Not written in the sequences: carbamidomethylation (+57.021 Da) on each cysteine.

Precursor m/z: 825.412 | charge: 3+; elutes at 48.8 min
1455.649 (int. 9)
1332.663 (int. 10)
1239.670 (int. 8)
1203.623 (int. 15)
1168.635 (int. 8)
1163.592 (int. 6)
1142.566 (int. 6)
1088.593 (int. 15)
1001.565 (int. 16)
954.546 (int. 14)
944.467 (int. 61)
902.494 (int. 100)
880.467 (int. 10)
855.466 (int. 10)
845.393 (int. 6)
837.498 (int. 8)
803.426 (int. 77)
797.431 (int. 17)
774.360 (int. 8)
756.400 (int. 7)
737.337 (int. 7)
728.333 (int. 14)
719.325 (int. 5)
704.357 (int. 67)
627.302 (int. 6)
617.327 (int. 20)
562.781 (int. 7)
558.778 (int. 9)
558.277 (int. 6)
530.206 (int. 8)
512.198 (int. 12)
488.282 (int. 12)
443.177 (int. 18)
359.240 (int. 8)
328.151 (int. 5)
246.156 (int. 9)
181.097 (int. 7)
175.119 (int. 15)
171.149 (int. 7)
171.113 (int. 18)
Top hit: VALGTHFAM(+15.99)PTEDSVVVSEELAR (prob. 99%)
Mods: oxidation on M9
Formula: C107H172N28O37S
Calculated mass: 2473.2159 Da
Bonds covered: 15 of 22
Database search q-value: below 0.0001
Source protein: Glutamate-1-semialdehyde aminotransferase (Aminomutase), PLP-dependent (FRAAL6024, Q0RD26)
Taxon: Frankia alni
Observed mass: 2473.214 Da
Order not shown by the fragments: V1-A2, L3-A8, P10-T11
Matched peaks: 171.113 [b(2)+], 175.119 [y(1)+], 246.156 [y(2)+], 328.151 [int PTE], 359.240 [y(3)+], 443.177 [int PTED], 488.282 [y(4)+], 530.206 [int PTEDS], 562.781 [b(11)-H2O++], 617.327 [y(5)+], 627.302 [b(12)-H2O++], 704.357 [y(6)+], 728.333 [b(14)-H2O++], 737.337 [b(14)++], 797.431 [b(8)+], 803.426 [y(7)+], 880.467 [b(9)-CH4SO+], 902.494 [y(8)+], 944.467 [b(9)+], 1001.565 [y(9)+], 1088.593 [y(10)+], 1142.566 [b(11)+], 1203.623 [y(11)+], 1332.663 [y(12)+], 1455.649 [b(14)-H2O+]

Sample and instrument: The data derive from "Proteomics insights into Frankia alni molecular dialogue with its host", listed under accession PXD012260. The sample comes from Frankia alni ACN14a. Sample details: strain: ACN14a. Proteins were digested with trypsin. Run on Q Exactive.